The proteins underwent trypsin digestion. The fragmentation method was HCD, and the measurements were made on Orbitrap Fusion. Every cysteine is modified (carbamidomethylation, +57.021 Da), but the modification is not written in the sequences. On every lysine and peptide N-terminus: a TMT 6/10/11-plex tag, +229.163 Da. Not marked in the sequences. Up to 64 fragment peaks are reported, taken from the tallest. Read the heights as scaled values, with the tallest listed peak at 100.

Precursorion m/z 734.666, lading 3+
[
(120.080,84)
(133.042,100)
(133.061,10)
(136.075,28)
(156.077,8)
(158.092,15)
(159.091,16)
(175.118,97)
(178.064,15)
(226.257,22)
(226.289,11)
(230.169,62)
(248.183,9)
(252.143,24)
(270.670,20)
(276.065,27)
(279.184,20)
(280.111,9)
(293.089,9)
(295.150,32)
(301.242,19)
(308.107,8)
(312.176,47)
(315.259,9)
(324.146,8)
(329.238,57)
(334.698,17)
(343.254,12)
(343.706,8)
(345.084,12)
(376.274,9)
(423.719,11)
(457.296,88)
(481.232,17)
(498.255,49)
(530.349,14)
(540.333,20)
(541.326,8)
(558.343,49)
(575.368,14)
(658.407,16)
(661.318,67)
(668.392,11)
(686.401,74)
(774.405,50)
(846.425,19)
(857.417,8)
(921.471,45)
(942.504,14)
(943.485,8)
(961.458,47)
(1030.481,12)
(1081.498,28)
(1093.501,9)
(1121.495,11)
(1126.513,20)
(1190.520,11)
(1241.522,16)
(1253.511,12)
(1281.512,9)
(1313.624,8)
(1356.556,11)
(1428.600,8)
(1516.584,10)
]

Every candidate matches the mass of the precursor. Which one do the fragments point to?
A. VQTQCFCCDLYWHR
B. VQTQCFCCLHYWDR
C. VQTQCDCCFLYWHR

C: VQTQCDCCFLYWHR. Ion matches (b and y): 13 for A, 8 for B and 19 for C.

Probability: 0.99
Peaks accounted for: 120.08: immonium F, 133.04: immonium C(cam), 136.08: immonium Y, 158.09: y1-NH3, 159.09: immonium W, 175.12: y1, 230.17: tag ion, 276.07: int(CD), 280.11: int(CF-CO), 295.15: y2-NH3, 301.24: a1, 308.11: int(CF), 312.18: y2, 324.15: int(WH), 329.24: b1, 457.30: b2, 481.23: y3-NH3, 498.26: y3, 530.35: a3, 540.33: b3-H2O, 558.34: b3, 658.41: a4, 661.32: y4, 668.39: b4-H2O, 686.40: b4, 774.41: y5, 846.43: b5, 921.47: y6, 961.46: b6, 1081.50: y7, 1121.50: b7, 1241.52: y8, 1281.51: b8, 1356.56: y9, 1428.60: b9, 1516.58: y10